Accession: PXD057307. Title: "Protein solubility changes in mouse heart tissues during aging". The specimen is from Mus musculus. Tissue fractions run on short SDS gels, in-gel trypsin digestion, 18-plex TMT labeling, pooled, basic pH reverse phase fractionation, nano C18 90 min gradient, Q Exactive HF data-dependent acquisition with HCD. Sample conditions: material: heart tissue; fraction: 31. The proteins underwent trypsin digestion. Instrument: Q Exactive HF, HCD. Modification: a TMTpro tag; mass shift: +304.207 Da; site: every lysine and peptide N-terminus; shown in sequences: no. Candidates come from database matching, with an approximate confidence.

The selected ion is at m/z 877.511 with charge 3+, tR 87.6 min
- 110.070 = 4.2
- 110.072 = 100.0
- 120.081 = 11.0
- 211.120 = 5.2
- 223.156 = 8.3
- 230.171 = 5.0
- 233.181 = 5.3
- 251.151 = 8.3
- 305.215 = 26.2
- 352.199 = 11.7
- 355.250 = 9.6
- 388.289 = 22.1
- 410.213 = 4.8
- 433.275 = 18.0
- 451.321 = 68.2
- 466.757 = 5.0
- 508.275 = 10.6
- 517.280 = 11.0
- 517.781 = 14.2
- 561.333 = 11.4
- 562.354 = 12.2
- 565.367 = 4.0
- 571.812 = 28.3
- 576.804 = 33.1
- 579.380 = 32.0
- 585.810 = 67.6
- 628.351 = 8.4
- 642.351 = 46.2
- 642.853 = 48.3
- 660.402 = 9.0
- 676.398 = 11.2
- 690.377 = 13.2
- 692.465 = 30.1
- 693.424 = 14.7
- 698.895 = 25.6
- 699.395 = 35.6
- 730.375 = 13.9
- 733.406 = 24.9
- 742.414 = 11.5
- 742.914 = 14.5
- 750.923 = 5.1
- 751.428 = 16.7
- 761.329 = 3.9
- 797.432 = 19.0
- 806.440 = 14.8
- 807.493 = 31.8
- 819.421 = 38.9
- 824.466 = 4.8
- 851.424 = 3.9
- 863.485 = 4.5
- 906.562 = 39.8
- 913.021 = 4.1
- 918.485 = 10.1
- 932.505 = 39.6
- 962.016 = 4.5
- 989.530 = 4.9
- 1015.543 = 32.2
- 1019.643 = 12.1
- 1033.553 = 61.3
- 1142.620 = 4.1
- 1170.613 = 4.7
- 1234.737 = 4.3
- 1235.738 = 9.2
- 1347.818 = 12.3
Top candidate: QQEEITHLLSQIVDLQK
Est. probability: 99%
Molecular formula: C104[13C]14H198N26[15N]4O36; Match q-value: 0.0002
Identified fragments: {"110.072": "H immonium", "451.321": "y1", "585.810": "b7(2+)", "1033.553": "b6", "642.853": "b8(2+)+i", "642.351": "b8(2+)", "906.562": "y5", "932.505": "b5", "819.421": "b4", "699.395": "b9(2+)+i", "576.804": "b7-18(2+)", "1015.543": "b6-18", "579.380": "y2", "807.493": "y4", "692.465": "y3", "305.215": "cleaved tag", "698.895": "b9(2+)", "733.406": "b10-18(2+)", "797.432": "b11-18(2+)", "433.275": "b1", "806.440": "b11(2+)", "742.914": "b10(2+)+i", "690.377": "b3", "1347.818": "y9", "562.354": "y2-17", "1019.643": "y6", "352.199": "internal ITH", "742.414": "b10(2+)", "561.333": "b2", "223.156": "internal HL-28", "251.151": "internal HL", "1170.613": "b7", "1234.737": "y8", "1142.620": "a7"}